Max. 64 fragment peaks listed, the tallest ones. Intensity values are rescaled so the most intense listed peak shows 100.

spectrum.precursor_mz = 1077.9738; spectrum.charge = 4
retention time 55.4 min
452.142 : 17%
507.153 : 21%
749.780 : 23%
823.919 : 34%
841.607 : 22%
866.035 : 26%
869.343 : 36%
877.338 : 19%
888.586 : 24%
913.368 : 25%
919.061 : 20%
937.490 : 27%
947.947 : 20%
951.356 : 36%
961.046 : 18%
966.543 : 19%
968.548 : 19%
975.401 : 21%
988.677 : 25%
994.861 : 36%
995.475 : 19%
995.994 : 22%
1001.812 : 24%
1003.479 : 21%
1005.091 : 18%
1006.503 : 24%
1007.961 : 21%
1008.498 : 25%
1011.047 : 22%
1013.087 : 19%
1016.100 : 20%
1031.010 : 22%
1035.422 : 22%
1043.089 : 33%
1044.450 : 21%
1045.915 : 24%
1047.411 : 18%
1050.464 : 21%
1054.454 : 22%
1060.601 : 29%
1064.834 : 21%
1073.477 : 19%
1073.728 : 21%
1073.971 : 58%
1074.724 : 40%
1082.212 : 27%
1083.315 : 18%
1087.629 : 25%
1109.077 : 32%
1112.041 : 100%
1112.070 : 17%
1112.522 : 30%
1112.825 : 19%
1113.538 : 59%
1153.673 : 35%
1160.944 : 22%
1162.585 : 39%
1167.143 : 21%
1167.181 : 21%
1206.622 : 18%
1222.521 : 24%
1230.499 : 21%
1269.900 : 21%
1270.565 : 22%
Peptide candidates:
  VGDTEGEYHTASSENC[Carbamidomethyl]YSVYADQVNIDYLMNRPQNLR, 60%
Explained peaks:
1112.041	y18(2+)
1073.971	precursor-NH3(4+)+i
869.343	b16(2+)
823.919	y13(2+)
937.490	y15(2+)
1160.944	b21(2+)
1035.422	b19-NH3(2+)
1073.728	precursor-NH3(4+)
1050.464	y26(3+)
1269.900	y32(3+)
1073.477	precursor-H2O(4+)

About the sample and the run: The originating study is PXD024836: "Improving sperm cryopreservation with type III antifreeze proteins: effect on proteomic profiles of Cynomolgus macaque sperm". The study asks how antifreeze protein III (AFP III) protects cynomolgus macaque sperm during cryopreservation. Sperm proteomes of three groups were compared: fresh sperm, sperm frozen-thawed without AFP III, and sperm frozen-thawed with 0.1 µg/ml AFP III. Sample details: organism: Macaca fascicularis; material: sperm. Protein digestion was performed with trypsin. The measurements were made on timsTOF Pro.